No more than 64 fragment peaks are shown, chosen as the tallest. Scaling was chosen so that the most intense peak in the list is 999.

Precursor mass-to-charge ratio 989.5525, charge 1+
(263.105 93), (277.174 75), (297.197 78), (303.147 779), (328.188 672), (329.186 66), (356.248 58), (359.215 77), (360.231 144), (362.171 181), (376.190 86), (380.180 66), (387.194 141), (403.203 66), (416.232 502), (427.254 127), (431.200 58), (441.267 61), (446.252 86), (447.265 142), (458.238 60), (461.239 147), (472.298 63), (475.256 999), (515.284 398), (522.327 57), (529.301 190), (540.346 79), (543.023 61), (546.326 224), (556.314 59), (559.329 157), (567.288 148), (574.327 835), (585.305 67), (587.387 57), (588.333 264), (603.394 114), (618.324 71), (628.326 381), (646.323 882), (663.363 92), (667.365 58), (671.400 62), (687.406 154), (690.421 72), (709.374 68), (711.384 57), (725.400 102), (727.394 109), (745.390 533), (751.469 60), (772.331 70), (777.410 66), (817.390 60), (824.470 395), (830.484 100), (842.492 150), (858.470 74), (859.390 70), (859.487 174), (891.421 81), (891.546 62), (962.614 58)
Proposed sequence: LVDFVIHF
Confidence: 0.99
Calculated monoisotopic mass: 988.5382 Da
Precursor error: +7.1 ppm
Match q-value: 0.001
Interpreted peaks:
303.147: y2
416.232: y3
328.188: b3
475.256: b4
574.327: b5
687.406: b6
824.470: b7
556.314: b5-H2O
447.265: a4
546.326: a5
263.105: internal DF
360.231: internal FVI
362.171: internal VDF
461.239: internal VDFV
329.186: b3 isotope

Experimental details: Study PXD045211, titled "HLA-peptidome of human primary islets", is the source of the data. Organism: Homo sapiens. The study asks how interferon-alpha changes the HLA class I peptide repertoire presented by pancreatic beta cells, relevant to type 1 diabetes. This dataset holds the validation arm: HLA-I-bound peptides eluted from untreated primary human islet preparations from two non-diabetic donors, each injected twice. The peptides under study were measured in the absence of a protease digestion step. These spectra were measured on timsTOF SCP.